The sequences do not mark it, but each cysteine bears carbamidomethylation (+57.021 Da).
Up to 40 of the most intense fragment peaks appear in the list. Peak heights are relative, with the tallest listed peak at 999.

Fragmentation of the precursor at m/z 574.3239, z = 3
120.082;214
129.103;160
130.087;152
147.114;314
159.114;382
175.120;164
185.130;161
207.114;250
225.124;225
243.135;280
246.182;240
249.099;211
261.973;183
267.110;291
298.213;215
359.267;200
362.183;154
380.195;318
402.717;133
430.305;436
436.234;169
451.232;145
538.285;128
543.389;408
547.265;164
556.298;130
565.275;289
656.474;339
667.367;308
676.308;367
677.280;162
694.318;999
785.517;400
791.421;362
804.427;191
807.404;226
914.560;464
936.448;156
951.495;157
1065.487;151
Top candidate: EHLANELEELLALVK
Conf.: 99%
Modifications: none
Molecular formula: C77H129N19O25
Calculated mass: 1719.9407 Da
Mass error: +5.3 ppm
Share of listed intensity explained: 73%
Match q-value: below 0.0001
Residues the ladder does not order: E1-H2
Ions assigned:
694.318  b6
914.560  y8
430.305  y4
543.389  y5
785.517  y7
676.308  b6-H2O
656.474  y6
380.195  b3
147.114  y1
267.110  b2
565.275  b5
243.135  internal EL
246.182  y2
807.404  b7
225.124  internal EL-H2O
298.213  internal LLA
249.099  b2-H2O
359.267  y3
436.234  internal HLAN
547.265  b5-H2O
185.130  internal LA
129.103  y1-H2O
936.448  b8
362.183  b3-H2O
130.087  y1-NH3
1065.487  b9
451.232  b4

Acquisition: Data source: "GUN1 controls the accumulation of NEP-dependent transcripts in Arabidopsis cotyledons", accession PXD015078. The sample was sourced from Arabidopsis thaliana. Recorded for this sample: strain: Col-0; genotype: wild type; material: seedlings (cotyledons); treatment: none (no lincomycin); time: 6 days after sowing; extract: soluble protein fraction. Protease used: trypsin. The mass spectrometer was Q Exactive.